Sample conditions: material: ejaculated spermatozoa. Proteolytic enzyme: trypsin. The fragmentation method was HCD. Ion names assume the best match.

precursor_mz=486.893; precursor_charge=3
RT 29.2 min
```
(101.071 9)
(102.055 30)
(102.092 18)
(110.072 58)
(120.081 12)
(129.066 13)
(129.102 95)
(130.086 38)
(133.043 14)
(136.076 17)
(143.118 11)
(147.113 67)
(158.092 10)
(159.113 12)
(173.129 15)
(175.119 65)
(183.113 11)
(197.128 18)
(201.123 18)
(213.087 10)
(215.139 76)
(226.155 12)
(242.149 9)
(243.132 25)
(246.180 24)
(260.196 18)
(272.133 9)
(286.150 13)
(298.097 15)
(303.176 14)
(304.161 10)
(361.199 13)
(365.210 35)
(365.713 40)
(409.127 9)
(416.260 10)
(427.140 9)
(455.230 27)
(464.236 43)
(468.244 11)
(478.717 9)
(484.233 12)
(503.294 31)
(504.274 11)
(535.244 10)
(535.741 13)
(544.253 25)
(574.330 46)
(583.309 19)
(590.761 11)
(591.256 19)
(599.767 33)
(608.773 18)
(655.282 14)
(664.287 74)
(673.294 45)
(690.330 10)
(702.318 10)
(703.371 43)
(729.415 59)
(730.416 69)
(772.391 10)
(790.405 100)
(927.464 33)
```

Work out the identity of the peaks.
175.119 -> y1 +R; 303.176 -> y2 +Q; 416.260 -> y3 +L; 503.294 -> y4 +S; 574.330 -> y5 +A; 703.371 -> y6 +E; 790.405 -> y7 +S; 927.464 -> y8 +H; 464.236 -> y8^2; 544.253 -> y9^2 +C[Carbamidomethyl]; 608.773 -> y10^2 +Q[Deamidated]; 673.294 -> y11^2 +E; 243.132 -> b2 +LE; 158.092 -> y1-NH3; 286.150 -> y2-NH3; 772.391 -> y7-H2O; 455.230 -> y8-H2O^2; 535.244 -> y9-H2O^2; 535.741 -> y9-NH3^2; 599.767 -> y10-H2O^2; 664.287 -> y11-H2O^2; 215.139 -> a2; 173.129 -> int SL-CO; 183.113 -> int SL-H2O; 201.123 -> int SL; 242.149 -> int LQ; 298.097 -> int C[Carbamidomethyl]H; 427.140 -> int Q[Deamidated]C[Carbamidomethyl]H; 101.071 -> immonium Q; 102.055 -> immonium E; 110.072 -> immonium H; 133.043 -> immonium C(cam)

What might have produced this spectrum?
LEQ[Deamidated]C[Carbamidomethyl]HSEASLQR [firm, 99%]

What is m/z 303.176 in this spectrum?
m/z 303.176 is labelled y2, which refers to the last 2 residues (QR), charge 1+.

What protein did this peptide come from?
Acrosin-binding protein (ACRBP, Q8NEB7), residues 382 to 393.

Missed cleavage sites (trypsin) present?
The peptide contains none.